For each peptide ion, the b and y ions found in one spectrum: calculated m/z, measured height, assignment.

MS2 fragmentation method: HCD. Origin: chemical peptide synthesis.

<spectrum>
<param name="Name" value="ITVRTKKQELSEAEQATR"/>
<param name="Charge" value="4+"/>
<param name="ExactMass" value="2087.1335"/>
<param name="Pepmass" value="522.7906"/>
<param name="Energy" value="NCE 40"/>
<mz>174.106 175.119 215.139 238.135 276.167 347.204 414.277 470.309 475.262 478.306 542.827 571.356 599.369 604.305 642.885 675.342 699.451 707.407 742.925 807.446 827.546 955.605 1084.647 1197.731</mz>
<intensity>1 55 18 2 43 100 2 10 85 6 14 4 13 21 10 7 8 12 13 3 5 2 4 2</intensity>
<annotation>"y3^2" "y1" "b2" "y4^2" "y2" "y3" "b7^2" "b4" "y4" "b8^2" "b9^2" "b5" "b10^2" "y5" "b11^2" "y6" "b6" "b12^2" "b13^2" "b14^2" "b7" "b8" "b9" "b10"</annotation>
</spectrum>

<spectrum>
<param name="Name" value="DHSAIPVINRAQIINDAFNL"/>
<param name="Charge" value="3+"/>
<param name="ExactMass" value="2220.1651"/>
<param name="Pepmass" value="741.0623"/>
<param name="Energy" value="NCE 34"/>
<mz>132.102 246.145 253.093 311.153 340.125 393.213 411.162 417.229 524.246 552.301 587.820 621.299 637.846 651.849 708.391 720.367 764.933 821.955 879.468 914.987 1302.691</mz>
<intensity>11 31 83 3 31 3 100 1 85 1 4 2 2 26 28 8 8 2 12 7 3</intensity>
<annotation>"y1" "y2" "b2" "b6^2" "b3" "y3" "b4" "b8^2" "b5" "b10^2" "b11^2" "b6" "y11^2" "b12^2" "b13^2" "b7" "b14^2" "b15^2" "b16^2" "b17^2" "b12"</annotation>
</spectrum>

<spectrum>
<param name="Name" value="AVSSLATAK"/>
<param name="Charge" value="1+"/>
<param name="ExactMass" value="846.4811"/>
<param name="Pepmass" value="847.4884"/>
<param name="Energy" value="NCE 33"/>
<mz>147.113 171.113 218.150 258.145 319.198 345.177 390.235 458.261 503.319 529.298 590.351 630.346 677.383 701.383</mz>
<intensity>22 22 24 15 100 23 92 27 31 25 22 21 43 7</intensity>
<annotation>"y1" "b2" "y2" "b3" "y3" "b4" "y4" "b5" "y5" "b6" "y6" "b7" "y7" "b8"</annotation>
</spectrum>

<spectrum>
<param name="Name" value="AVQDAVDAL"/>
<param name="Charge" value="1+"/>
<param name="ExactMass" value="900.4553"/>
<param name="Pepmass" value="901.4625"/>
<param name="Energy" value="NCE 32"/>
<mz>132.102 171.113 203.139 299.171 318.166 414.198 417.234 485.235 584.304 699.331 770.368</mz>
<intensity>2 26 4 33 4 90 2 100 19 12 5</intensity>
<annotation>"y1" "b2" "y2" "b3" "y3" "b4" "y4" "b5" "b6" "b7" "b8"</annotation>
</spectrum>

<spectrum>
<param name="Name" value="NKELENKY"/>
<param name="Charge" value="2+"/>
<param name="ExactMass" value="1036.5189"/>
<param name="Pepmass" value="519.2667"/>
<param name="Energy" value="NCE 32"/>
<mz>182.081 243.145 310.176 372.188 424.219 462.245 485.272 614.314 666.346 728.357 795.388</mz>
<intensity>76 100 28 58 42 42 42 32 54 22 94</intensity>
<annotation>"y1" "b2" "y2" "b3" "y3" "y7^2" "b4" "b5" "y5" "b6" "y6"</annotation>
</spectrum>

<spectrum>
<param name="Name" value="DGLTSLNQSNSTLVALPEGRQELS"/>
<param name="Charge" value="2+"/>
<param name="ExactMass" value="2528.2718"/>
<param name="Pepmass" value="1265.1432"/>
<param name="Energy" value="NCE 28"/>
<mz>387.187 587.304 689.358 701.346 829.405 915.453 916.437 1028.537 1072.053 1099.574 1117.512 1198.643 1212.622 1311.727 1331.644 1430.712 1499.806</mz>
<intensity>2 3 9 2 5 100 17 21 1 31 2 11 1 3 2 2 2</intensity>
<annotation>"b4" "b6" "y6" "b7" "b8" "y8" "b9" "y9" "y20^2" "y10" "b11" "y11" "b23^2" "y12" "b13" "b14" "y14"</annotation>
</spectrum>

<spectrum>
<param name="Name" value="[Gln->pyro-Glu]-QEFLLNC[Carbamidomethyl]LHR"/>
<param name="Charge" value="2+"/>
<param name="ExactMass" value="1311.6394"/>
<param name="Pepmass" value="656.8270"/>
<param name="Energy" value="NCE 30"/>
<mz>175.119 241.082 312.178 350.171 388.150 406.713 425.262 463.255 501.234 536.790 585.293 614.318 699.336 728.361 812.420 888.392 925.504 1072.572 1138.535</mz>
<intensity>23 2 27 5 54 18 13 20 42 16 28 11 100 2 70 5 12 1 4</intensity>
<annotation>"y1" "b2" "y2" "y5^2" "b3" "y6^2" "y3" "y7^2" "b4" "y8^2" "y4" "b5" "y5" "b6" "y6" "b7" "y7" "y8" "b9"</annotation>
</spectrum>

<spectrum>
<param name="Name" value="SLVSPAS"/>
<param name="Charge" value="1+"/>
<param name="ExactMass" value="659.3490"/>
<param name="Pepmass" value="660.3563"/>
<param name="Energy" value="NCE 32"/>
<mz>177.087 201.123 274.140 300.192 361.172 387.224 555.314</mz>
<intensity>7 37 100 20 41 11 2</intensity>
<annotation>"y2" "b2" "y3" "b3" "y4" "b4" "b6"</annotation>
</spectrum>

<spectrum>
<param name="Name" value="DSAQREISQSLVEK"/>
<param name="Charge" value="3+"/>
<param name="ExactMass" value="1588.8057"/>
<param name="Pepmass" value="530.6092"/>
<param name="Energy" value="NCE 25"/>
<mz>147.113 203.066 274.103 276.155 279.635 344.156 352.203 375.224 395.719 400.698 402.162 444.215 488.308 508.244 558.263 575.340 594.833 658.862 687.306 694.381 703.398 737.897 790.430 800.390 887.422 903.515</mz>
<intensity>10 27 2 5 2 15 5 6 15 11 2 7 7 3 2 35 19 47 27 100 19 5 52 14 5 4</intensity>
<annotation>"y1" "b2" "b3" "y2" "b5^2" "b6^2" "y6^2" "y3" "y7^2" "b7^2" "b4" "b8^2" "y4" "b9^2" "b5" "y5" "y10^2" "y11^2" "b6" "y12^2" "y6" "y13^2" "y7" "b7" "b8" "y8"</annotation>
</spectrum>

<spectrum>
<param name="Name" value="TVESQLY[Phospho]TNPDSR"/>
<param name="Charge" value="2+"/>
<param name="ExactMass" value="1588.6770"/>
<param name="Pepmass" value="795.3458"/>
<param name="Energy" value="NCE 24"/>
<mz>175.119 201.123 262.151 330.166 377.178 417.198 474.231 523.221 545.257 587.250 588.274 630.766 658.341 689.321 695.288 744.822 901.370 932.351 1002.418 1045.435 1116.461 1173.494 1260.526 1328.541 1389.568</mz>
<intensity>6 42 29 38 6 13 72 7 18 20 28 34 22 68 84 7 18 100 8 85 17 6 56 6 23</intensity>
<annotation>"y1" "b2" "y2" "b3" "y3" "b4" "y4" "y8^2" "b5" "y9^2" "y5" "y10^2" "b6" "y6" "y11^2" "y12^2" "b7" "y7" "b8" "y8" "b9" "y9" "y10" "b11" "y11"</annotation>
</spectrum>